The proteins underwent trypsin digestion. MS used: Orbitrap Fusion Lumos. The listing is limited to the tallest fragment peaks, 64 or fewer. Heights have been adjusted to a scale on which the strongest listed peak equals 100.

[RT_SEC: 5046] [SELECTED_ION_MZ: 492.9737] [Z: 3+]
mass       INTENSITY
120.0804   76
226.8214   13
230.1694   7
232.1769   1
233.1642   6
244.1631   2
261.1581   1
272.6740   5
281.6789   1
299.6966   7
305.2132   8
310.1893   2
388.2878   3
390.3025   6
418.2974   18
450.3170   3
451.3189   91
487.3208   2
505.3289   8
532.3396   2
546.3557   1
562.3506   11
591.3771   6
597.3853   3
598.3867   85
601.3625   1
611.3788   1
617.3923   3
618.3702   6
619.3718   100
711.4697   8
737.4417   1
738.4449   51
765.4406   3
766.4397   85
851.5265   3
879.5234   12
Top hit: [TMTpro]-LSGGFLFK[TMTpro]
Probability: 99%
Other candidates: none
Mods: a TMTpro tag on the N-terminus and a TMTpro tag on K8; Formula: C59[13C]14H115N11[15N]4O16; Calculated mass: 1475.8997 Da; Mass error: -0.3 ppm; Explained intensity: 91%; Bonds covered: 7 of 7; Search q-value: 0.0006; Measured neutral mass: 1475.899 Da; Order not shown by the fragments: none
Labelled peaks:
451.32,y1
598.39,y2
299.70,y2++
711.47,y3
418.30,b1
505.33,b2
562.35,b3
619.37,b4
766.44,b5
879.52,b6
487.32,b2-H2O
601.36,b4-H2O
390.30,a1
591.38,a4
738.44,a5
851.53,a6
233.16,int(FL-CO)
261.16,int(FL)
120.08,imm F
305.21,whole tag